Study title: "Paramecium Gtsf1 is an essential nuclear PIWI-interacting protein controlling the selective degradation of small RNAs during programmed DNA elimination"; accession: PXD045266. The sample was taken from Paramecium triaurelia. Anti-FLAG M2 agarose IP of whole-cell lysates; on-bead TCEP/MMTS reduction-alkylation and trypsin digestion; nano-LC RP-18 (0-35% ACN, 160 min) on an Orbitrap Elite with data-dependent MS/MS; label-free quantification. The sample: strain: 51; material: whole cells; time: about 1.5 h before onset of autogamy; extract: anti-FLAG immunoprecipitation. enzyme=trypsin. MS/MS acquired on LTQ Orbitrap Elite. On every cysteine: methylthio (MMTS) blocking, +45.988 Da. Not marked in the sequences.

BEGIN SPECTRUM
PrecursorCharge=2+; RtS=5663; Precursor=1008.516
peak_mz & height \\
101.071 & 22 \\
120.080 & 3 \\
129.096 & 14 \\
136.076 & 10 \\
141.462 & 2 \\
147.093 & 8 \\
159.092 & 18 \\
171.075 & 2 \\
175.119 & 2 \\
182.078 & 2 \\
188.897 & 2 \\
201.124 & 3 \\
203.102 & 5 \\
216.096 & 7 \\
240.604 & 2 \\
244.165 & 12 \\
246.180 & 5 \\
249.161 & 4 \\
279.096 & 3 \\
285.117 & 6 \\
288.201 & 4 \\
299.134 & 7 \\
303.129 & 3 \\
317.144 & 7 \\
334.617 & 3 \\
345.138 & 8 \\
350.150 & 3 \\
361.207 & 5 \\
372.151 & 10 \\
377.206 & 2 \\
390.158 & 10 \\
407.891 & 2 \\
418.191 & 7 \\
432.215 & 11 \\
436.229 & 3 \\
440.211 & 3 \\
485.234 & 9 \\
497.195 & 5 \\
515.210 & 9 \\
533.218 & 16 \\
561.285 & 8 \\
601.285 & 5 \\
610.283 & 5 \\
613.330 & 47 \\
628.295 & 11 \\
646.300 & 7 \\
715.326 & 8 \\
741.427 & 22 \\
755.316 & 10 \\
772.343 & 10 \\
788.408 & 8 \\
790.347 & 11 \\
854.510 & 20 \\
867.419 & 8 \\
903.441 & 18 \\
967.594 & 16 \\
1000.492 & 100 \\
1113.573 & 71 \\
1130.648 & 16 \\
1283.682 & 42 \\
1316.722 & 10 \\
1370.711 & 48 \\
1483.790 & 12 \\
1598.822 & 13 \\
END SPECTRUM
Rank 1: TSQTDLSGILPDNLEADVK 0.99
Molecular formula: C85H142N22O34 | Matched intensity: 60% | Cleavages seen: 13 of 18 | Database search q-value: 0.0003
Fragment annotation:
- 101.07: imm(Q)
- 171.08: b2-18
- 201.12: int. LS
- 216.10: int. SQ
- 246.18: y2
- 299.13: b3-18
- 317.14: b3
- 345.14: int. QTD
- 361.21: y3
- 418.19: b4
- 440.21: int. LPDN
- 515.21: b5-18
- 533.22: b5
- 561.29: y5
- 628.30: b6-18
- 646.30: b6
- 715.33: b7-18
- 772.34: b8-18
- 788.41: y7
- 790.35: b8
- 903.44: b9
- 1000.49: y9
- 1113.57: b11
- 1283.68: y12
- 1370.71: y13
- 1483.79: y14
- 1598.82: y15